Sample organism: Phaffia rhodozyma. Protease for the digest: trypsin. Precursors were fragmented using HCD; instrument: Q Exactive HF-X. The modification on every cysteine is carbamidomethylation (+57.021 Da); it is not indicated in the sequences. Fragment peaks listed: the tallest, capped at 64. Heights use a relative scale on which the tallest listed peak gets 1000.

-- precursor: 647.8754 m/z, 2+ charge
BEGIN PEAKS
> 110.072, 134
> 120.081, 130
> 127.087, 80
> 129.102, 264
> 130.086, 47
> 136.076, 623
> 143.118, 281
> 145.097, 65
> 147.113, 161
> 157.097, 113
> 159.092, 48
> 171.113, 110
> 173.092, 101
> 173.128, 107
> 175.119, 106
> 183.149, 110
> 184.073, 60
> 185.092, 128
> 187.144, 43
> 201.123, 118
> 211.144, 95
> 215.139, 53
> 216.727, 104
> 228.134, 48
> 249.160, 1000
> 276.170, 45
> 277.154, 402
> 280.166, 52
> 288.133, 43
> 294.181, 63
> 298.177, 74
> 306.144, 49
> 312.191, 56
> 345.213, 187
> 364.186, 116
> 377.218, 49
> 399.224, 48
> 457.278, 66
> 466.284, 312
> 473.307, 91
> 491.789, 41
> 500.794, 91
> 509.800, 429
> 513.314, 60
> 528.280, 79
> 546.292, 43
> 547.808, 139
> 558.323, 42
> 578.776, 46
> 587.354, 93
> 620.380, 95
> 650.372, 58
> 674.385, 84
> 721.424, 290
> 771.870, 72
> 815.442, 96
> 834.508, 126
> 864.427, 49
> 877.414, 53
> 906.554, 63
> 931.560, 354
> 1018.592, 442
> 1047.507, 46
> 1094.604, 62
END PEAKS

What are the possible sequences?
YISPLTFKPTK
Match confidence: confident, 99%

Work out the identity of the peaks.
120.081 [imm(F)] | 129.102 [y1-18] | 130.086 [y1-17] | 136.076 [imm(Y)] | 147.113 [y1] | 157.097 [int. SP-28] | 173.128 [int. IS-28] | 183.149 [int. PL-28] | 185.092 [int. SP] | 187.144 [int. LT-28] | 201.123 [int. IS] | 211.144 [int. PL] | 215.139 [int. LT] | 249.160 [a2] | 276.170 [int. FK] | 277.154 [b2] | 280.166 [int. ISP-18] | 294.181 [int. PLT-18] | 298.177 [int. ISP] | 312.191 [int. PLT] | 345.213 [y3] | 364.186 [b3] | 377.218 [int. TFK] | 399.224 [int. SPLT] | 457.278 [y8-18^2] | 466.284 [y8^2] | 473.307 [y4] | 500.794 [y9-18^2] | 509.800 [y9^2] | 587.354 [int. PLTFK] | 620.380 [y5] | 721.424 [y6] | 834.508 [y7] | 931.560 [y8] | 1018.592 [y9]

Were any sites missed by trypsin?
There are none.

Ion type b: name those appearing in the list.
b2 and b3.

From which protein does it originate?
Methylenetetrahydrofolate dehydrogenase (Nad ) (A0A0F7SYS6), residues 143 to 153.